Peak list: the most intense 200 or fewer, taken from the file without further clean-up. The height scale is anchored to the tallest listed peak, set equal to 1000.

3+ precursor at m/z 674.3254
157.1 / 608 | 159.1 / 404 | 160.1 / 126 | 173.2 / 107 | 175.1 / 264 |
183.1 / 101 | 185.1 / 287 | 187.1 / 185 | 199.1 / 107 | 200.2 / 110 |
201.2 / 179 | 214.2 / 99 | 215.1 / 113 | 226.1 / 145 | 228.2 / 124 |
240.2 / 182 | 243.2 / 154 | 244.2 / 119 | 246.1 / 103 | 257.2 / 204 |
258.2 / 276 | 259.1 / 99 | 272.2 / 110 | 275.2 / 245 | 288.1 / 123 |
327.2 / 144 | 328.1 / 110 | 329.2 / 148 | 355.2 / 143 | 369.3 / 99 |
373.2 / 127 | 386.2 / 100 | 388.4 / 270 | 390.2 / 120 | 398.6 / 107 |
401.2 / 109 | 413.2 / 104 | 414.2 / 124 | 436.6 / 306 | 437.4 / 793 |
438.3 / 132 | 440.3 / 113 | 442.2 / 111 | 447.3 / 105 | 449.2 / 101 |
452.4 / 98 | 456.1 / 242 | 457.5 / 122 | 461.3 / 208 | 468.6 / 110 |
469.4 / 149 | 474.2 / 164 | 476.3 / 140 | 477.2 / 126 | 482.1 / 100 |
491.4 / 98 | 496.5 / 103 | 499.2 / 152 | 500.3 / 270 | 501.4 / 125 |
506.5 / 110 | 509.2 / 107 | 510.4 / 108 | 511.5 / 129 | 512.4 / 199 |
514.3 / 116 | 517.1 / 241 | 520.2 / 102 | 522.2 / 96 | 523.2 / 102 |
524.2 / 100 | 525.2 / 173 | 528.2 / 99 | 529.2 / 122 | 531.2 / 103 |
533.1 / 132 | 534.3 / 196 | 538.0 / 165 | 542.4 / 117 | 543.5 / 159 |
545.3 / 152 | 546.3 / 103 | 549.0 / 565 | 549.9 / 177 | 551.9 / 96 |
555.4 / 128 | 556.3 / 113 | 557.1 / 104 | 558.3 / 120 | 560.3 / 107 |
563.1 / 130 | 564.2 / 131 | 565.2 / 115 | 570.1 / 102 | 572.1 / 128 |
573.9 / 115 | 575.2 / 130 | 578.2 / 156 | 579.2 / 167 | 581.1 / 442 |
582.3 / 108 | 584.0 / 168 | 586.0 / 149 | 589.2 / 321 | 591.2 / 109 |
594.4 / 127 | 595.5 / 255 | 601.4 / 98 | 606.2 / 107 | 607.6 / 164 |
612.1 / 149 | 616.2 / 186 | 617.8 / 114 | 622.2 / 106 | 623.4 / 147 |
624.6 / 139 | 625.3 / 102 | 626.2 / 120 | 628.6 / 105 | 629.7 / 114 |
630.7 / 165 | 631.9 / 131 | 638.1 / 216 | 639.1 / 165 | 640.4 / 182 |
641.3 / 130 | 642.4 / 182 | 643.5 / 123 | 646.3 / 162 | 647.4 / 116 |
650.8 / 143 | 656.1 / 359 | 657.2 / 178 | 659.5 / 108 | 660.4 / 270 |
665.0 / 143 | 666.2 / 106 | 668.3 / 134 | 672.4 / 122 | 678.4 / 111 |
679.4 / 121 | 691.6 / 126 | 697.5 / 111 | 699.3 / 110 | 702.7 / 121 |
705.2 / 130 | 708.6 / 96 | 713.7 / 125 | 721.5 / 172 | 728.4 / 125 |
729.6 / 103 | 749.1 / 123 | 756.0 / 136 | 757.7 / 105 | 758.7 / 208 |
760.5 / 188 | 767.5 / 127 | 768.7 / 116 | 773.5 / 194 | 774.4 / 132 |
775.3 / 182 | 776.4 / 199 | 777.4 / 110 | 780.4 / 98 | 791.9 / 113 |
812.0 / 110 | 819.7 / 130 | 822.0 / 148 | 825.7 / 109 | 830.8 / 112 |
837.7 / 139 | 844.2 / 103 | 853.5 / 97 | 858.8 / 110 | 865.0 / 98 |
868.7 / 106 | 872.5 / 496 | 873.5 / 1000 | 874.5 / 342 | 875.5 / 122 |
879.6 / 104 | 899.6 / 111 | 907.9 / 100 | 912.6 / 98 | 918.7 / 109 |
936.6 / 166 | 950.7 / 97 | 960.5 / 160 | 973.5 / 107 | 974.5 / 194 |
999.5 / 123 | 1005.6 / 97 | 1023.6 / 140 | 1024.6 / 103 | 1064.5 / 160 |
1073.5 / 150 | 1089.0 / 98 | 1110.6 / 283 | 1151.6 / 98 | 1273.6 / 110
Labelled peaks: [(275.2, "y2"), (390.2, "y3"), (461.3, "y4"), (589.2, "y5"), (660.4, "y6"), (773.5, "y7"), (1023.6, "y9"), (512.4, "y9^2+"), (1110.6, "y10"), (1273.6, "y11"), (185.1, "b2"), (272.2, "b3"), (157.1, "a2"), (1024.6, "y9 13C")]
Sequence: ALSSM[+15.9949]GANYSSYLAKADQK
Assignment confidence: 99%
PTMs: oxidation on M5 | Molecular formula: C86H137N23O31S | Theoretical neutral mass: 2019.9572 Da | Precursor error: -1.4 ppm | Bond coverage: 11 of 18 | Protein match: Troponin T, fast skeletal muscle (Tnnt3, Q9QZ47) | Position in protein: 160-178 | Organism: Mus musculus | Observed mass: 2019.954 Da | Order not fixed by the main ion series: A1-L2, S4-N8, S11-Y12, Q18-K19

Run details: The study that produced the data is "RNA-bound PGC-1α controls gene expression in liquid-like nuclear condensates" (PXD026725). The sample was sourced from Mus musculus. Digestion protease: trypsin. Fragment tolerance: 0.5 m/z.